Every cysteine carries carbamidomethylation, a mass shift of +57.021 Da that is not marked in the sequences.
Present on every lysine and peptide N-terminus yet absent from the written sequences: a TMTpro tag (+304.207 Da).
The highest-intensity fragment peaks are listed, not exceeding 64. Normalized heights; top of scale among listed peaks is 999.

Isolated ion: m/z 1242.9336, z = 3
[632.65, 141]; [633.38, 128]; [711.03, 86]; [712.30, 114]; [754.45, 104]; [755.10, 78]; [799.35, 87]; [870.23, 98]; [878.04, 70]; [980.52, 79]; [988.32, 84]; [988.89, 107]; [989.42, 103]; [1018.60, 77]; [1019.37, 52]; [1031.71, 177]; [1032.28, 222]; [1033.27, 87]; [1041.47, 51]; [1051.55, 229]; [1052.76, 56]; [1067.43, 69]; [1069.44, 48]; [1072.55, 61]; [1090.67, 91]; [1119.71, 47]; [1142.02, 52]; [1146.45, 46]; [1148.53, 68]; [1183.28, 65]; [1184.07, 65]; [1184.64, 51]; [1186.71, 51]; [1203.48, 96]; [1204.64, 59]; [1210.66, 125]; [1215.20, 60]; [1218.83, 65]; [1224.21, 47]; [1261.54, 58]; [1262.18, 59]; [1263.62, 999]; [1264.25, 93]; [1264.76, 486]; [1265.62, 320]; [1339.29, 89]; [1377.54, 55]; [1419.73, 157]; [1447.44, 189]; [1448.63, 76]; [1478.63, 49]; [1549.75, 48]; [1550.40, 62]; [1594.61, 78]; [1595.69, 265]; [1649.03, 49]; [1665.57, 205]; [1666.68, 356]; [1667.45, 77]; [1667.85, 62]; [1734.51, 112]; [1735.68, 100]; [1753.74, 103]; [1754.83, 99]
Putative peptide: WNS[Phospho]NDFIDAFASPTEVEGVPDPTVMATK [likely, 80%]
Peak identities: 754.45: y4; 988.32: y16²⁺; 1031.71: y17²⁺; 1051.55: y7; 1210.66: precursor-H3PO4³⁺; 1261.54: b7; 1263.62: y9; 1419.73: y11; 1447.44: b9; 1448.63: b9 M+1; 1594.61: b10; 1665.57: b11

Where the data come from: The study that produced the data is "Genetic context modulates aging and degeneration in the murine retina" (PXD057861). The specimen is from Mus musculus. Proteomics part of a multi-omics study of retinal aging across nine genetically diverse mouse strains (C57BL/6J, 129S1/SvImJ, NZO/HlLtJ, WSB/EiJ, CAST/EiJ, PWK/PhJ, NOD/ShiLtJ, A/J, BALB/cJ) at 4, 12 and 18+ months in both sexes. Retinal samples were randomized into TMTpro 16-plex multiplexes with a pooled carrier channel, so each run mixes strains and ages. Conditions of this sample: material: retina; mixed conditions: nine mouse strains at 4, 12 and 18 months, both sexes, plus pooled carrier channel. For digestion, trypsin was used. For these measurements the instrument was Orbitrap Eclipse and fragmentation was done by CID. Expect fragment mass errors of up to 0.5 m/z.